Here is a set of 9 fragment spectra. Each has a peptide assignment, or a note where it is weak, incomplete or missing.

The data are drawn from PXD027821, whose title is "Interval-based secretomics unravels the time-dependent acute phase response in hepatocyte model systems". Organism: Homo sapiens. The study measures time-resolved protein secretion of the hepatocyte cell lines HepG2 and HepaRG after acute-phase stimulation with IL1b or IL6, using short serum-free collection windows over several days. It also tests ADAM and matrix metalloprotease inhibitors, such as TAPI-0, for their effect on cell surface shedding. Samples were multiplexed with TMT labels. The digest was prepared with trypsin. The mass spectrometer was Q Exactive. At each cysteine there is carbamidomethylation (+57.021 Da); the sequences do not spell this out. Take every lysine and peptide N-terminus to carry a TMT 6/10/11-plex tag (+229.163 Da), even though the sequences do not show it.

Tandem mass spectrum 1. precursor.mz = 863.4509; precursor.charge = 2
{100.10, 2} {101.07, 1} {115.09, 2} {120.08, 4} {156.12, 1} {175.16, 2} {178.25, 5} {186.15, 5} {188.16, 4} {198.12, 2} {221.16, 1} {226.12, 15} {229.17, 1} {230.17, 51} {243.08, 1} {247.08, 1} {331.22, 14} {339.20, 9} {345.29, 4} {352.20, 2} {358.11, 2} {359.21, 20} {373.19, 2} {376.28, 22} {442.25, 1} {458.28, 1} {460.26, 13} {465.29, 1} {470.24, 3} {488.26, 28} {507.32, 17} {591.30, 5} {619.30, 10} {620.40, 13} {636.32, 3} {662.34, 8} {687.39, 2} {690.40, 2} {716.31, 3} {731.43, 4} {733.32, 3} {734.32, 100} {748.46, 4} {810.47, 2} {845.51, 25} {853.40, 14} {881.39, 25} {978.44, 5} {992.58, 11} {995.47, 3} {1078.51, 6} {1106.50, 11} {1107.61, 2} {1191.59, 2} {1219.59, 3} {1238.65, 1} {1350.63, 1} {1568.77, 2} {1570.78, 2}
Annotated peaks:
376.28: y1 +K
507.32: y2 +M
620.40: y3 +L
748.46: y4 +Q
845.51: y5 +P
992.58: y6 +F
1107.61: y7 +D
1238.65: y8 +M
359.21: b1 +E
488.26: b2 +E
619.30: b3 +M
734.32: b4 +D
881.39: b5 +F
978.44: b6 +P
1106.50: b7 +Q
1219.59: b8 +L
1350.63: b9 +M
731.43: y4-NH3
470.24: b2-H2O
716.31: b4-H2O
331.22: a1
460.26: a2
591.30: a3
853.40: a5
1078.51: a7
1191.59: a8
198.12: int PQ-CO
226.12: int PQ
247.08: int MD
339.20: int PQL
373.19: int FPQ
101.07: imm. Q
120.08: imm. F
230.17: intact tag
Matches: {"EEMDFPQLMK": "99%"}

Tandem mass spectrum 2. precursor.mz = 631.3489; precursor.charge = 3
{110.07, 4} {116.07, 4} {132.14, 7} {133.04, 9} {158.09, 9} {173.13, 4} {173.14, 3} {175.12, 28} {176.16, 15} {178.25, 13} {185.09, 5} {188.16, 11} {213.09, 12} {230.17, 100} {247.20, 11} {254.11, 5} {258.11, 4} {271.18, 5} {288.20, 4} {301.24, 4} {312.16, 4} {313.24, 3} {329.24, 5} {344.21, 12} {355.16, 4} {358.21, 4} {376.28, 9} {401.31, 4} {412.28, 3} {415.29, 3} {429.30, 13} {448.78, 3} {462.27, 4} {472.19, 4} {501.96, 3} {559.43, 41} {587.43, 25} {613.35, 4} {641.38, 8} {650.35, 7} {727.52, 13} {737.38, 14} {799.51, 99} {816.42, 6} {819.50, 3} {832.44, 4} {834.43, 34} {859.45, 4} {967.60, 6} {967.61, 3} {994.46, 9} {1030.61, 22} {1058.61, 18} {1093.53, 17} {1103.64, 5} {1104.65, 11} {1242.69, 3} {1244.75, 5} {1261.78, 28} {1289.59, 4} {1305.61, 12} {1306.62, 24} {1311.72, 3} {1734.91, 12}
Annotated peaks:
175.12: y1 +R
288.20: y2 +L
462.27: y4 +SS
650.35: y6 +ST
737.38: y7 +S
834.43: y8 +P
994.46: y9 +C
1093.53: y10 +V
1305.61: y12 +PD
587.43: b1 +K
799.51: b3 +PD
1058.61: b5 +VC
1242.69: b7 +PS
158.09: y1-NH3
271.18: y2-NH3
358.21: y3-NH3
816.42: y8-H2O
1311.72: b8-H2O
559.43: a1
1030.61: a5
185.09: int PS
213.09: int PD
312.16: int PDV
472.19: int PDVC
133.04: imm. C(cam)
230.17: intact tag
Matches: {"KPDVCPSSTSSLR": "99%"}

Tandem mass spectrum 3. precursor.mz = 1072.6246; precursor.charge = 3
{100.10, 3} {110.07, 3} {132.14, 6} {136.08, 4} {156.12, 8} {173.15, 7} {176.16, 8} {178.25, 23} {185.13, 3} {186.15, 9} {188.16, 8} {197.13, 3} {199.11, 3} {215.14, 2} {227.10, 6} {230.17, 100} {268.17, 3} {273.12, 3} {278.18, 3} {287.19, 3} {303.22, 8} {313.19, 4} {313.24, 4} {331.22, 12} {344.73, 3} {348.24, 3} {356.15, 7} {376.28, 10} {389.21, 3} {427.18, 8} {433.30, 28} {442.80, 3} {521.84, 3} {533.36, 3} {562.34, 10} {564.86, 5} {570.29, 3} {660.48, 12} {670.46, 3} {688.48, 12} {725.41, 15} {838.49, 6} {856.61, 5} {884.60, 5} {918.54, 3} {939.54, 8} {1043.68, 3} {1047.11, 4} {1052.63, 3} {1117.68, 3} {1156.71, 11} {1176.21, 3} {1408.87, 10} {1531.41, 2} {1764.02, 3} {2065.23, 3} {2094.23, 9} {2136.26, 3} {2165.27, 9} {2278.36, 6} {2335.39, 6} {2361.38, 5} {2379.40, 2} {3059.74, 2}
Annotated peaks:
376.28: y1 +K
433.30: y2 +G
562.34: y3 +E
725.41: y4 +Y
838.49: y5 +I
939.54: y6 +T
1052.63: y7 +L
331.22: b1 +T
688.48: b2 +K
884.60: b4 +PV
442.80: b4++
521.84: b6++ +TG
1156.71: b7 +N
1047.11: b15++
670.46: b2-H2O
1408.87: b9-NH3
1764.02: b12-NH3
303.22: a1
660.48: a2
856.61: a4
273.12: int TGN
313.19: int ALQ
356.15: int PEE
427.18: int PEEA
136.08: imm. Y
230.17: intact tag
Matches: {"TKPVTGNLRPEEALQALTIYEGK": "99%"}

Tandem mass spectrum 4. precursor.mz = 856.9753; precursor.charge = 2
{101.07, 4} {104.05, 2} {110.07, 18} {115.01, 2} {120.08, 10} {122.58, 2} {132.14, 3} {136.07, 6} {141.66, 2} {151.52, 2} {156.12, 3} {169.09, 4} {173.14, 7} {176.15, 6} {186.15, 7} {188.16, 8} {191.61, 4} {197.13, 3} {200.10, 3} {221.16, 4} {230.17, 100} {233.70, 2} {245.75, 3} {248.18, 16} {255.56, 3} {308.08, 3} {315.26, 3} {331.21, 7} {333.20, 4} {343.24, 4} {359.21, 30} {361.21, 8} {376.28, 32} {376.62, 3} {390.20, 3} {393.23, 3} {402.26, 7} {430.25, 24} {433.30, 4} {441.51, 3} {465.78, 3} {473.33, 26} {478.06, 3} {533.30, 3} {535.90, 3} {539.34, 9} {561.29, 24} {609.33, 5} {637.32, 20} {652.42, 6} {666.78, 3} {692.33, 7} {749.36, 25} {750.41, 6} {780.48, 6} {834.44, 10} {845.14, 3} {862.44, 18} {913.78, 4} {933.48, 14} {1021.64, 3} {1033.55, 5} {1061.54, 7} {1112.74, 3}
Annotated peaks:
376.28: y1 +K
539.34: y2 +Y
652.42: y3 +I
780.48: y4 +Q
359.21: b1 +E
430.25: b2 +A
561.29: b3 +M
692.33: b4 +M
749.36: b5 +G
862.44: b6 +L
933.48: b7 +A
1061.54: b8 +Q
402.26: a2
533.30: a3
834.44: a6
230.17: intact tag
Matches: {"EAMMGLAQIYK": "70%", "EAMMGLAQLYK": "25%"}

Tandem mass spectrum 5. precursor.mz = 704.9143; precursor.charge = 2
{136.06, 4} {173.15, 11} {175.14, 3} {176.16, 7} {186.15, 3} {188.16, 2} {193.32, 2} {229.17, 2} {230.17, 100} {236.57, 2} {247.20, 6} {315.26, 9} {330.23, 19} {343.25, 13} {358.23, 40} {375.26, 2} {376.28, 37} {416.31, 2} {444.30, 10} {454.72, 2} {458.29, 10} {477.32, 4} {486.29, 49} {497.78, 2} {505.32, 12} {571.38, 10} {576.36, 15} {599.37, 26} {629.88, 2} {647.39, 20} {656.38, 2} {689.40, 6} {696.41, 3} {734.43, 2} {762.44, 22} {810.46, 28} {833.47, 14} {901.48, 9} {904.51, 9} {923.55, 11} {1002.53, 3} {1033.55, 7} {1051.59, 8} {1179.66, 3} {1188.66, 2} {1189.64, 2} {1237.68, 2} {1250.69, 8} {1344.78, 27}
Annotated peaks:
376.28: y1 +K
505.32: y2 +E
576.36: y3 +A
647.39: y4 +A
810.46: y5 +Y
923.55: y6 +I
1051.59: y7 +Q
358.23: b1 +Q
486.29: b2 +Q
599.37: b3 +I
762.44: b4 +Y
833.47: b5 +A
904.51: b6 +A
1033.55: b7 +E
330.23: a1
458.29: a2
571.38: a3
230.17: intact tag
Matches: {"QQIYAAEK": "99%"}

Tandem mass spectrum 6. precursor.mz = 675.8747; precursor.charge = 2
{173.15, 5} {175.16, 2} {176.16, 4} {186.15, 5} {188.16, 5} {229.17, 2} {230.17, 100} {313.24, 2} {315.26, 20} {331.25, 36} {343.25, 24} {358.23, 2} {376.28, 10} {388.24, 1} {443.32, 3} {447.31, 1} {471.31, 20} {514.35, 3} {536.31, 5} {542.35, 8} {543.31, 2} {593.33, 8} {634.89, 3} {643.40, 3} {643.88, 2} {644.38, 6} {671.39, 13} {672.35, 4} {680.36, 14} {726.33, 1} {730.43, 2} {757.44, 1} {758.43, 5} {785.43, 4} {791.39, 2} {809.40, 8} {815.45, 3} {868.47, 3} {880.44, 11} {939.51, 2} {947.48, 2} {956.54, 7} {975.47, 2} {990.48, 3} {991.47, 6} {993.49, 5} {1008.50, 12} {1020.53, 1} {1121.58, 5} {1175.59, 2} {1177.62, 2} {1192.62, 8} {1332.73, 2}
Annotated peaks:
376.28: y1 +K
536.31: y2 +C
593.33: y3 +G
680.36: y4 +S
809.40: y5 +E
880.44: y6 +A
1008.50: y7 +Q
343.25: b1 +I
471.31: b2 +Q
542.35: b3 +A
671.39: b4 +E
758.43: b5 +S
815.45: b6 +G
975.47: b7 +C
791.39: y5-H2O
990.48: y7-H2O
991.47: y7-NH3
315.26: a1
443.32: a2
514.35: a3
643.40: a4
730.43: a5
947.48: a7
230.17: intact tag
Matches: {"IQAESGCK": "99%"}

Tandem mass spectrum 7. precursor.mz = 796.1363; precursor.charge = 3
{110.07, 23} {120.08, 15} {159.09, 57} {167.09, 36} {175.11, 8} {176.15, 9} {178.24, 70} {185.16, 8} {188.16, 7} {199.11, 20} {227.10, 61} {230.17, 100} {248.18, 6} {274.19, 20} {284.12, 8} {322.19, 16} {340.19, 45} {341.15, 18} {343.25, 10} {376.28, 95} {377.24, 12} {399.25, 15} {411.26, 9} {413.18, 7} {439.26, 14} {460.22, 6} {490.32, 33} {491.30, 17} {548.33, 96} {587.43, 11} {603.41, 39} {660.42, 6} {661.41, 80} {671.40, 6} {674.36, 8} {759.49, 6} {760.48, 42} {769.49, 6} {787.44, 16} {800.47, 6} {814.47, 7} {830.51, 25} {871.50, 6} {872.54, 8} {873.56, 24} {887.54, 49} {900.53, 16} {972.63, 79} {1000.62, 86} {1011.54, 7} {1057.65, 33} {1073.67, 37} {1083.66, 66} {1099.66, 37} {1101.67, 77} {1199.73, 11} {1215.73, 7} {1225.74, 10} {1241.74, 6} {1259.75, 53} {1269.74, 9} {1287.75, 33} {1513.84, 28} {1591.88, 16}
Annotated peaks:
376.28: y1 +K
491.30: y2 +D
548.33: y3 +G
661.41: y4 +I
760.48: y5 +V
873.56: y6 +L
1099.66: y8 +PE
587.43: b1 +K
830.51: b3 +NE
887.54: b4 +G
1000.62: b5 +L
1101.67: b6 +T
1287.75: b7 +W
1513.84: b9 +PE
1083.66: b6-H2O
1269.74: b7-H2O
972.63: a5
1073.67: a6
1259.75: a7
199.11: int PE-CO
227.10: int PE
340.19: int PEL
413.18: int WPE
439.26: int PELV
159.09: imm. W
230.17: intact tag
Matches: {"KNEGLTWPELVIGDK": "99%"}

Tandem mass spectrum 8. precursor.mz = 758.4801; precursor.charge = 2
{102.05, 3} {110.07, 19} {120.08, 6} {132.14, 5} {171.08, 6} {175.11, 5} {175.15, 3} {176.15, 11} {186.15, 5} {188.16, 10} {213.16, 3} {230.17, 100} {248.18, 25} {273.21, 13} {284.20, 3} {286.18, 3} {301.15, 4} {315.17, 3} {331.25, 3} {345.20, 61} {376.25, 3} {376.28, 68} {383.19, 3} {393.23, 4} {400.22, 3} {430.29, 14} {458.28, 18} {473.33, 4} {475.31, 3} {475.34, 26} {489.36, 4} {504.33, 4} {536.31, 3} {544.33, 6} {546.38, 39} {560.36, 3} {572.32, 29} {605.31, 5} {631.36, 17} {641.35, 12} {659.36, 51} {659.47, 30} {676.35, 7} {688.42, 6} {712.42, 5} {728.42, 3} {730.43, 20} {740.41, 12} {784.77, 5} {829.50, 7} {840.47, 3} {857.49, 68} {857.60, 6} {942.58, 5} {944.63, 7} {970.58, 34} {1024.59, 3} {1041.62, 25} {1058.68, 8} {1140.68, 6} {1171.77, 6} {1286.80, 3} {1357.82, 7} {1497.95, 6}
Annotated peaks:
376.28: y1 +K
475.34: y2 +V
546.38: y3 +A
659.47: y4 +I
857.60: y6 +VV
944.63: y7 +S
1058.68: y8 +N
1171.77: y9 +L
345.20: b1 +D
458.28: b2 +L
572.32: b3 +N
659.36: b4 +S
857.49: b6 +VV
970.58: b7 +I
1041.62: b8 +A
1140.68: b9 +V
641.35: b4-H2O
740.41: b5-H2O
840.47: b6-NH3
1024.59: b8-NH3
430.29: a2
544.33: a3
631.36: a4
829.50: a6
942.58: a7
213.16: int VI
284.20: int VIA
286.18: int SVV
301.15: int NSV
315.17: int LNS
400.22: int NSVV
230.17: intact tag
Matches: {"DLNSVVIAVK": "99%"}

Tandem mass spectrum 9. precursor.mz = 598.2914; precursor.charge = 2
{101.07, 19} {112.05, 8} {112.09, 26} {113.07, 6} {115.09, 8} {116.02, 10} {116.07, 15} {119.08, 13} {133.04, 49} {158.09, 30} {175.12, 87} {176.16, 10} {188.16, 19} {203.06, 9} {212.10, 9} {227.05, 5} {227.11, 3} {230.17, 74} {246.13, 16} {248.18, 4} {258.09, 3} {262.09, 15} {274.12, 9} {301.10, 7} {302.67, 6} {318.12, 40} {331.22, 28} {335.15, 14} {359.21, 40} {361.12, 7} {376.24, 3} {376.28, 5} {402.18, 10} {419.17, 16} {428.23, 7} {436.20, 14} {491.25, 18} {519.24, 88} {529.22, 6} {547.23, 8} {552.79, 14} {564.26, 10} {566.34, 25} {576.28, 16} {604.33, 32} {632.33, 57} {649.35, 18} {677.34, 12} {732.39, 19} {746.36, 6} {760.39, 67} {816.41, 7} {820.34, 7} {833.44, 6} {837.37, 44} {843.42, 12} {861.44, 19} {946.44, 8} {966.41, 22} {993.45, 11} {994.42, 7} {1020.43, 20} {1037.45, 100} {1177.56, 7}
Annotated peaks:
175.12: y1 +R
335.15: y2 +C
436.20: y3 +T
564.26: y4 +Q
677.34: y5 +L
837.37: y6 +C
359.21: b1 +E
519.24: b2 +C
632.33: b3 +L
760.39: b4 +Q
861.44: b5 +T
158.09: y1-NH3
318.12: y2-NH3
419.17: y3-NH3
547.23: y4-NH3
274.12: y4-NH3++
820.34: y6-NH3
843.42: b5-H2O
331.22: a1
491.25: a2
604.33: a3
732.39: a4
833.44: a5
262.09: int TC
402.18: int CLQ
101.07: imm. Q
112.09: imm. R-NH3
133.04: imm. C(cam)
230.17: intact tag
Matches: {"ECLQTCR": "99%"}